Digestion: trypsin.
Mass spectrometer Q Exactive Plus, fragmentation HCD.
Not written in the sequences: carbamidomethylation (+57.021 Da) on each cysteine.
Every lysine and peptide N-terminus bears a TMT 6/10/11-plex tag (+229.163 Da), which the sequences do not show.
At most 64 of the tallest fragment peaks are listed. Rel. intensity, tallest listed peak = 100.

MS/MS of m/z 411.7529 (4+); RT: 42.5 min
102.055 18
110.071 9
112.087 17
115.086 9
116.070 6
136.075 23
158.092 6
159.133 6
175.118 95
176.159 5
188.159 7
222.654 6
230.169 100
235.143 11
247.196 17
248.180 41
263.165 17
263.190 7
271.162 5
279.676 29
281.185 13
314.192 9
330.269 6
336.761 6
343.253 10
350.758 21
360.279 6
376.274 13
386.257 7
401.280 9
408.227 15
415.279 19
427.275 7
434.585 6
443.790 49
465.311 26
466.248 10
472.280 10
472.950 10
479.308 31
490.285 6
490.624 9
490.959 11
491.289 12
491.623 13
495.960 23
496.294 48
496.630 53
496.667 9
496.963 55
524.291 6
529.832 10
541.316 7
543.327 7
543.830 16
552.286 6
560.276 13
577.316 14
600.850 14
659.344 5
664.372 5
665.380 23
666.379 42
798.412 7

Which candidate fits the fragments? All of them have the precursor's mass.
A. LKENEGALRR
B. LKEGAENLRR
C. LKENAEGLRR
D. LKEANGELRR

B, that is, LKEGAENLRR. For the b and y ions, the match counts are 9 for A, 12 for B, 9 for C and 9 for D.

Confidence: very high
Marked peaks: 175.12 -> y1, 222.65 -> y3^2, 279.68 -> y4^2, 408.23 -> y7^2, 434.59 -> y9^3, 343.25 -> b1, 350.76 -> b2^2, 415.28 -> b3^2, 443.79 -> b4^2, 479.31 -> b5^2, 543.83 -> b6^2, 600.85 -> b7^2, 158.09 -> y1-NH3, 314.19 -> y2-NH3, 427.28 -> y3-NH3, 541.32 -> y4-NH3, 271.16 -> y4-NH3^2, 798.41 -> y7-NH3, 102.06 -> immonium E, 112.09 -> immonium R-NH3, 230.17 -> cleaved tag